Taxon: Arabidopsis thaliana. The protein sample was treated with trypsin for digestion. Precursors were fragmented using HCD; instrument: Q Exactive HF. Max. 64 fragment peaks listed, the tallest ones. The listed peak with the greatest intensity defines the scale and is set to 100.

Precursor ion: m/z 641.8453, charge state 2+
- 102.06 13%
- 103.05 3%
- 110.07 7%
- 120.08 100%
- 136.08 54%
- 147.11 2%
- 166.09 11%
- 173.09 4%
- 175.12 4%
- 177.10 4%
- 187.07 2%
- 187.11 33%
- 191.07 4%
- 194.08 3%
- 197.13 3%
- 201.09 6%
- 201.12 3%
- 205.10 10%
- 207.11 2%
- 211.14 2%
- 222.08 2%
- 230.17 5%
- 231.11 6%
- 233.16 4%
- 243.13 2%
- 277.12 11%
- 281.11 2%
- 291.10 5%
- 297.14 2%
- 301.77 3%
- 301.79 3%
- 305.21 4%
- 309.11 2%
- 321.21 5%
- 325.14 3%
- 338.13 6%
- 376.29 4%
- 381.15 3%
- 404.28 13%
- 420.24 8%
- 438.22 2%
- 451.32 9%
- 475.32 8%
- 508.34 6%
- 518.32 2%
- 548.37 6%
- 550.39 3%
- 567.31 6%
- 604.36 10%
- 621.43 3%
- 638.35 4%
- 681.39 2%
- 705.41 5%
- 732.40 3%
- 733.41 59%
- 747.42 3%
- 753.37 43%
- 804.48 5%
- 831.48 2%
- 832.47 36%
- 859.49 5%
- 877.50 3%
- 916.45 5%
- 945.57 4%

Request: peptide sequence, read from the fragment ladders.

Precursor m/z 641.8453, charge 2+, neutral mass 1281.676 Da.

b ions in order from the N-terminus, measured from a proton (1.007):
b1 404.28: +403.27 = V with the terminal +304.21
b2 475.32: +71.04 = A
b3 604.36: +129.04 = E
b4 733.41: +129.05 = E
b5 832.47: +99.06 = V
b6 945.57: +113.10 = L/I
What is left from the last b ion to MH+ less water: 319.10 = a stretch that the mass alone does not identify

Putting the steps together: (tmtpro)-VAEEVL{319.10}. This is not a full sequence. Read L as L or I.

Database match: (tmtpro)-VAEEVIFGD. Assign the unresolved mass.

The gap of 319.10 is FGD, calculated 319.117.
Peptide mass: 1281.678 Da (calculated).

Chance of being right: 0.99
Explained peaks: immonium E (102.06), immonium F (120.08), int(AE-CO) (173.09), int(FG-CO) (177.10), y2 (191.07), int(AE) (201.09), int(FG) (205.10), intact tag (305.21), y3 (338.13), a1 (376.29), b1 (404.28), b2 (475.32), b3 (604.36), a4 (705.41), b4 (733.41), a5 (804.48), b5 (832.47), b6 (945.57)